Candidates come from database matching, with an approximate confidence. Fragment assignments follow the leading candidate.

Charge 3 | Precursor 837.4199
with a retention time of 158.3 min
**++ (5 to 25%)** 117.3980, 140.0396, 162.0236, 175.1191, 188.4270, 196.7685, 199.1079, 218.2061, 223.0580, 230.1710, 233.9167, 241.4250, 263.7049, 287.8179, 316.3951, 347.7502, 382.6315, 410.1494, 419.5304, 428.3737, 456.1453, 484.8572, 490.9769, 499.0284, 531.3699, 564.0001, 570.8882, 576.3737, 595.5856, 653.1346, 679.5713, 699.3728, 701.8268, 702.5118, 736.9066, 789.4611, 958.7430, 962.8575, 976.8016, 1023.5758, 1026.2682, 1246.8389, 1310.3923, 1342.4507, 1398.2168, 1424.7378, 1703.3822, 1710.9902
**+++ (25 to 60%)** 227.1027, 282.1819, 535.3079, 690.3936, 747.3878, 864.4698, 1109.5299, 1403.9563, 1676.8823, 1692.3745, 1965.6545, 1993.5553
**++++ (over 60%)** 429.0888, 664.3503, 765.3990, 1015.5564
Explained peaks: 175.1191 y1, 230.1710 cleaved tag, 282.1819 internal PLA, 535.3079 b3, 664.3503 b4, 690.3936 y6, 747.3878 b5-H2O, 765.3990 b5, 789.4611 y7, 864.4698 b6, 1015.5564 y9
Best match: [+229.1629]-FSAETVEDC[+57.0215]LNPEVPLAAYR
Posterior probability: 0.90
Not ruled out: none close
Molecular formula: C108[13C]4H173N26[15N]O36S
Calculated monoisotopic mass: 2509.2362 Da
Explained intensity: 31%
Order taken from the database: F1-A3, E7-N11, P12-E13, P15-Y19

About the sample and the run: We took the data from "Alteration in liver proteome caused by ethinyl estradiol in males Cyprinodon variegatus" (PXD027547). Sampled organism(s): Cyprinodon variegatus. Conditions of this sample: run type: fraction series; material: liver; sex: male; TMT mix: 5 ethinyl estradiol 100 ng/L pools and 5 solvent control (DMSO) pools; time: 7 days exposure. Enzyme: trypsin. The instrument in this experiment was LTQ Orbitrap Elite.